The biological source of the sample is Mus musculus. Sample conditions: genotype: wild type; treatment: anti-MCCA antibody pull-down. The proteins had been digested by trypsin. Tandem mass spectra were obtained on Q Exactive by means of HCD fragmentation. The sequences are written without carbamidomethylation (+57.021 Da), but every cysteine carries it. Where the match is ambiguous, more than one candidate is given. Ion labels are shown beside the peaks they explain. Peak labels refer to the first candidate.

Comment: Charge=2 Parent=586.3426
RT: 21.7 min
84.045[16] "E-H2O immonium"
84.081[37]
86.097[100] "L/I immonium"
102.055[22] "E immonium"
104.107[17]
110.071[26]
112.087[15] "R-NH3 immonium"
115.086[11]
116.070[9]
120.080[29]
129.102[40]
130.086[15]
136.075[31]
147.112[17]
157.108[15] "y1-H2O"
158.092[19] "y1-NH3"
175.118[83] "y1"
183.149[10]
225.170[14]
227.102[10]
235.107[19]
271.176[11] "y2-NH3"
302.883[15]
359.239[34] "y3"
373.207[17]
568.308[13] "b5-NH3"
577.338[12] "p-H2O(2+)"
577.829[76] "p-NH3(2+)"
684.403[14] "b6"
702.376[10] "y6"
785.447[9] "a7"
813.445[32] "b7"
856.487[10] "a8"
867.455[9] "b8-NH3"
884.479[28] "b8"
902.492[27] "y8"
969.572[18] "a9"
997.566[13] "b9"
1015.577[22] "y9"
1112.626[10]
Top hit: RLSLDVEALR
How sure: confident
Calculated mass: 1170.6721 Da
Mass error: -1.2 ppm
Cleavages seen: 7 of 9
Source protein: Desmoplakin (Dsp, E9Q557)
Position in protein: 1668-1677
Observed mass: 1170.671 Da